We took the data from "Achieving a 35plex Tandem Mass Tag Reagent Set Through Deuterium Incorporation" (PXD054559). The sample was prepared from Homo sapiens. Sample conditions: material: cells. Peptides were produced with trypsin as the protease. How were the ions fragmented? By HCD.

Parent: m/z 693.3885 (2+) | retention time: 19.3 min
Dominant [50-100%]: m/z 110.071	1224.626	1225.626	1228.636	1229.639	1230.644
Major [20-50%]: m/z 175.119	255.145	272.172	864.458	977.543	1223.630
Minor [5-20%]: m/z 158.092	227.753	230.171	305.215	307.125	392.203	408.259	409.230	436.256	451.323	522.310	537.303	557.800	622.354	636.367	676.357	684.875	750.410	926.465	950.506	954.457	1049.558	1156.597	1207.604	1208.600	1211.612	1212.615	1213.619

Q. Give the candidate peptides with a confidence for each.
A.
1) [TMTpro]-MTVNNLHPR: 99%

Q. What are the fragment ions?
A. y1 175.119, y2 272.172, y3 409.230, y4 522.310, y8 950.506, b1 436.256, b2 537.303, b3 636.367, b4 750.410, b5 864.458, b6 977.543, b7++ 557.800, y1-NH3 158.092, y2-NH3 255.145, y3-NH3 392.203, a1 408.259, parent-NH3++ 684.875, imm(H) 110.071, tag ion 305.215

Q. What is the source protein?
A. Polymerase delta-interacting protein 3 (POLDIP3, Q9BY77), residues 282 to 290.

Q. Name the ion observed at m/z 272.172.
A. The ion at m/z 272.172 is y2, corresponding to the last 2 residues (PR), charge 1+.

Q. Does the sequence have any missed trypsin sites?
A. No, none.